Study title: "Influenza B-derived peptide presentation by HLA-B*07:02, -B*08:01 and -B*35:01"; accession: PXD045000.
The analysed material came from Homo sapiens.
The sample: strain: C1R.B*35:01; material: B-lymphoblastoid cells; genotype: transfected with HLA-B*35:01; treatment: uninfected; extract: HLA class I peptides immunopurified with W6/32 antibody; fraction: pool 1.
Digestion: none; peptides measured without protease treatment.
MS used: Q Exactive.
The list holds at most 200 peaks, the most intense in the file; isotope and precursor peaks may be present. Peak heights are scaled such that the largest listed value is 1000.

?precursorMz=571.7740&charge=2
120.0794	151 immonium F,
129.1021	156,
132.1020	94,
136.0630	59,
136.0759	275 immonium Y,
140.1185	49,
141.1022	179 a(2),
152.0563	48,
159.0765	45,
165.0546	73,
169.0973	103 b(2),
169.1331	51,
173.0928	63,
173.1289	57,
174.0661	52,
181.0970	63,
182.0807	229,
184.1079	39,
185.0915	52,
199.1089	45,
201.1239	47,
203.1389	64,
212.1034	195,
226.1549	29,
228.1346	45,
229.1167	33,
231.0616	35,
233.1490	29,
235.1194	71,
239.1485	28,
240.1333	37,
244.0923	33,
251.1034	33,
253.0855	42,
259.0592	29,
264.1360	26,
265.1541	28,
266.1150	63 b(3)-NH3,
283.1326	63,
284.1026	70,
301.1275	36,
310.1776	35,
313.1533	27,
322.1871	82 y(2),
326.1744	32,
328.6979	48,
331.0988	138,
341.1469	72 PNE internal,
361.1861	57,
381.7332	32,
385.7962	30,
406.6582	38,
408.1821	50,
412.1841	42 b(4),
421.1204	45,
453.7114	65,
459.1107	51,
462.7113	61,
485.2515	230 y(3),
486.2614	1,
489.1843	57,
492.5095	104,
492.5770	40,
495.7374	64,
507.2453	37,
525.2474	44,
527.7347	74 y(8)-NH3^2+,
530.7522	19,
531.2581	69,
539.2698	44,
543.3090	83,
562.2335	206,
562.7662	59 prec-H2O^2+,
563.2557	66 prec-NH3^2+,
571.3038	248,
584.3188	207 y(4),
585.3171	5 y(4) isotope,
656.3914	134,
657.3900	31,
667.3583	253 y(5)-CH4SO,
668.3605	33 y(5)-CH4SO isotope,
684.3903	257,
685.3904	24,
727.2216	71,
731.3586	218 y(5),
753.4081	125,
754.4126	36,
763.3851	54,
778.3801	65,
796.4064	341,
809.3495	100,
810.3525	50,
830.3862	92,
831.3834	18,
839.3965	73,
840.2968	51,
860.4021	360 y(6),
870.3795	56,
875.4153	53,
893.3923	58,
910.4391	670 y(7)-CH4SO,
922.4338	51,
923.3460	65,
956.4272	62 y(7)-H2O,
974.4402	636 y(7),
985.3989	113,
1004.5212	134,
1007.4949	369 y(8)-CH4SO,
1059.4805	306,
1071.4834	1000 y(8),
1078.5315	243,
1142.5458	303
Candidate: APNEM[+15.9949]VYRF (confidence 0.99)
Mods: oxidation on M5
Intensity explained: 43%
Backbone bonds with an ion: 7 of 8
Protein match: Kinesin-like protein KIF2A (KIF2A, O00139)
Location: 284-292
Organism: Homo sapiens
Measured neutral mass: 1141.533 Da